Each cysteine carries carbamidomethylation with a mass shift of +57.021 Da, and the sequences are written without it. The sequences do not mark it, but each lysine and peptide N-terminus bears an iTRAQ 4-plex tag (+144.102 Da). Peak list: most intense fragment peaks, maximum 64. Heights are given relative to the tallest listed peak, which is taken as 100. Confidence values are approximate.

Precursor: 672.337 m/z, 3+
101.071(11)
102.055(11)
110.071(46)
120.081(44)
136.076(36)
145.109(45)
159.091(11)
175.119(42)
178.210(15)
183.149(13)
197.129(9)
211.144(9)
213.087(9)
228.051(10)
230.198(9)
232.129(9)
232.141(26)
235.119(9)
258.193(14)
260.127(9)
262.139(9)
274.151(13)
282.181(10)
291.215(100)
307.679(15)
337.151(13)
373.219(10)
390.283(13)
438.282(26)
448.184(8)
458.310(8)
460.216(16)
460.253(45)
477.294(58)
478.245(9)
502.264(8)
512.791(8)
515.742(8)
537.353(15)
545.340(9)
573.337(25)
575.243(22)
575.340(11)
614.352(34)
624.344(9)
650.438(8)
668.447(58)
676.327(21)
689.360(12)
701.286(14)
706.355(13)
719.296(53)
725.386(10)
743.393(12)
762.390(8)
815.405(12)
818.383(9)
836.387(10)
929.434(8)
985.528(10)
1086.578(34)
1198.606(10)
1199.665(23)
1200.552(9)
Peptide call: EADDSGPLTELEHWK
Confidence: 99%
Not ruled out: none in contention
Mods: only the fixed ones | Formula: C83[13C]6H135N21[15N]2O30 | Calculated mass: 2013.9887 Da | Share of listed intensity explained: 44% | Bond coverage: 11 of 14 | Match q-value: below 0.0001 | From protein: Dynein axonemal heavy chain 8 (Dnah8, Q91XQ0) | Order not fixed by the main ion series: A2-D3, S5-G6, E10-L11
Marked peaks: 102.055 Imm-E, 110.071 Imm-H, 145.109 whole tag, 159.091 Imm-W, 274.151 b(1), 291.215 y(1), 307.679 y(3)^2, 460.216 b(3), 477.294 y(2), 575.243 b(4), 614.352 y(3), 701.286 b(6)-H2O, 719.296 b(6), 725.386 y(4)-H2O, 743.393 y(4), 929.434 b(8), 985.528 y(6), 1086.578 y(7), 1199.665 y(8)

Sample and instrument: The sample under study is from Mus musculus. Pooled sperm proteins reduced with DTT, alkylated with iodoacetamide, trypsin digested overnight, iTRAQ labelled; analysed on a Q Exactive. Experimental condition: material: sperm; itraq mix: Cmtm4 knockout and wild type. Proteolysis: trypsin. The instrument was Q Exactive.